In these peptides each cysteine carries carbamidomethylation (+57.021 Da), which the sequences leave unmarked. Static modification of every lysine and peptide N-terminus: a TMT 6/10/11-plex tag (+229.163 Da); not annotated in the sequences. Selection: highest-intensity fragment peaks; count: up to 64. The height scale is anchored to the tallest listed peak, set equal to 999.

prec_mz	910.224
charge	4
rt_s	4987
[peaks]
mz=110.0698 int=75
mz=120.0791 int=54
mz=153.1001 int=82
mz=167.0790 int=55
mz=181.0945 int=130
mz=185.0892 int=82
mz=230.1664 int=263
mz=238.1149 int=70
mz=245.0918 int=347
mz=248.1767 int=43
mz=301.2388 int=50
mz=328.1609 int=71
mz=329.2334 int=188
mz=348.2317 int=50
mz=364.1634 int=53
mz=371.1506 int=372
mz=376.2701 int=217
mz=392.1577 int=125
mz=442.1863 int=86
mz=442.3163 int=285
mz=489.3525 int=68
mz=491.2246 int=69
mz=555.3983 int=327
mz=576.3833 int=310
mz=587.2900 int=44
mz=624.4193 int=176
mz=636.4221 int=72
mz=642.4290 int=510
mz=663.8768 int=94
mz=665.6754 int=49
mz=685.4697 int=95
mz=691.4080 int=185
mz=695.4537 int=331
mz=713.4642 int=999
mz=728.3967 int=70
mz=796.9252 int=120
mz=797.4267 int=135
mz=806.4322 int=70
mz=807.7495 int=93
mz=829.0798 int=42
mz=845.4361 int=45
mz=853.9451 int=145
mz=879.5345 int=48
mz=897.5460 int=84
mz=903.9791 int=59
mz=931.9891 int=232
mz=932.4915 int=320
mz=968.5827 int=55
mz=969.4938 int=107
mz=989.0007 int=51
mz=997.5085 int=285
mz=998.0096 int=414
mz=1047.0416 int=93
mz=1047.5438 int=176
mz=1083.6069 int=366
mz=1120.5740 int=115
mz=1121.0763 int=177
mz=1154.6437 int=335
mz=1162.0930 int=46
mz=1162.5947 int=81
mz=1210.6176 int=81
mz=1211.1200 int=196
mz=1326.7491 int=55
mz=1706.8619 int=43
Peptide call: VIISAPSADAPM[Oxidation]FVMGVNHEKYDN[Deamidated]SLK, 0.95
PTMs: oxidation on M12 and deamidation on N24
Formula: C154[13C]12H264N35[15N]3O48S2
Calculated monoisotopic mass: 3636.9140 Da
Bonds covered: 23 of 26
Order taken from the database: P6-S7, P11-M12, G16-V17
Ions assigned: 713.46: b5, 642.43: b4, 998.01: y13^2 13C, 371.15: int. PSAD, 1083.61: b9, 245.09: int. PM[Oxidation], 1154.64: b10, 695.45: b5-H2O, 555.40: b3, 932.49: y12^2 13C, 576.38: y3, 442.32: b2, 997.51: y13^2, 230.17: tag ion, 931.99: y12^2, 376.27: y1, 329.23: b1, 691.41: y4, 1121.08: y15^2 13C, 1047.54: y14^2 13C, 624.42: b4-H2O, 853.95: y10^2, 797.43: y9^2 13C, 392.16: int. PM[Oxidation]F, 796.93: y9^2, 1120.57: y15^2, 969.49: y6, 685.47: a5, 663.88: y7^2, 1047.04: y14^2, 442.19: int. PSADA, 897.55: b7, 185.09: int. PS, 110.07: imm. H, 728.40: y8^2, 806.43: y5, 491.22: int. PM[Oxidation]FV, 489.35: y2, 167.08: int. PS-H2O, 968.58: b8, 1326.75: y7, 120.08: imm. F, 989.00: y13-NH3^2, 301.24: a1, 879.53: b7-H2O, 845.44: y10-NH3^2

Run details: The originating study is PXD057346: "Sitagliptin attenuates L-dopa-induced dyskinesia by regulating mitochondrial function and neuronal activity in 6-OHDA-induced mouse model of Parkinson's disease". The biological material was derived from Mus musculus. Striatal proteins digested on S-Trap with trypsin/LysC, TMT 11-plex labelled, pooled, high-pH reversed-phase fractionated into 24 fractions; nanoLC on C18 with Orbitrap Exploris 240 plus FAIMS Pro (CV -45/-60), HCD MS/MS. Sample conditions: run type: fraction series; material: striatum; mixed conditions: vehicle + L-dopa and sitagliptin + L-dopa; fraction: fraction 09. Enzyme: trypsin. Run on Orbitrap Exploris 240, fragmented with HCD.